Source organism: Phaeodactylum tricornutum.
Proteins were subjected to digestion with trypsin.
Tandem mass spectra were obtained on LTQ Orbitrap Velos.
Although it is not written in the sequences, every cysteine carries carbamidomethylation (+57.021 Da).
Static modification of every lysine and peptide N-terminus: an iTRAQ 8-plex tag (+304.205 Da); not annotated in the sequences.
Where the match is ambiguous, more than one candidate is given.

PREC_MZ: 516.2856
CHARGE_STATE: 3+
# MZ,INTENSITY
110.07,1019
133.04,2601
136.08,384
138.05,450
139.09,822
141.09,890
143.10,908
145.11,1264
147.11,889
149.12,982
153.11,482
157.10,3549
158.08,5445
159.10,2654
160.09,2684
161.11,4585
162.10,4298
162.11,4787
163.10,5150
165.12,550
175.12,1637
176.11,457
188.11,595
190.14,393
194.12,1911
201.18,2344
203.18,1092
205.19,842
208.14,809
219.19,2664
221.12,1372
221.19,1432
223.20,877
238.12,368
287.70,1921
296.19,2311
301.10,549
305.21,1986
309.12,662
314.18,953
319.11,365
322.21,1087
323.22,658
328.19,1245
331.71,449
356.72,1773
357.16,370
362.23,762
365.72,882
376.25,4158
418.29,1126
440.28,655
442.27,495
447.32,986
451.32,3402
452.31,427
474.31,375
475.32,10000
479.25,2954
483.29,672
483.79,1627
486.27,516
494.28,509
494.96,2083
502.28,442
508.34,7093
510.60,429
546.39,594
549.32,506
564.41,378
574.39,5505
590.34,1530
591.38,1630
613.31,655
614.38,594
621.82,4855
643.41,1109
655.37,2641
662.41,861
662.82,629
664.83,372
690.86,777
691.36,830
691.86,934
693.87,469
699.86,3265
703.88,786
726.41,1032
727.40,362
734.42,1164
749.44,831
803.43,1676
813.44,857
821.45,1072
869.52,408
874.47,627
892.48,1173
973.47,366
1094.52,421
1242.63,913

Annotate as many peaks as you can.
{"imm C(cam)": 133.04, "y3-64^2+": 296.19, "cleaved tag": 305.21, "y3^2+": 328.19, "b1": 376.25, "a2": 447.32, "y1": 451.32, "b2": 475.32, "precursor-64^3+": 494.96, "y2": 508.34, "a3": 546.39, "b3": 574.39, "y3-64": 591.38, "y3": 655.37, "y4-64": 662.41, "y4": 726.41, "b4": 734.42, "y5-64": 749.44, "b5-18": 803.43, "y5": 813.44, "b5": 821.45, "b6-18": 874.47, "b6": 892.48, "y6": 973.47}

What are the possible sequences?
AVVCSAM[+15.9949]GK
How sure: 0.99

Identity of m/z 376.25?
m/z 376.25 corresponds to b1, i.e. the first residue (A), charge 1+.

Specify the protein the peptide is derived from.
Aspartate/glutamate/uridylate kinase domain-containing protein (PTTT1_LOCUS14960, A0A8J9SSZ9), residues 38 to 46.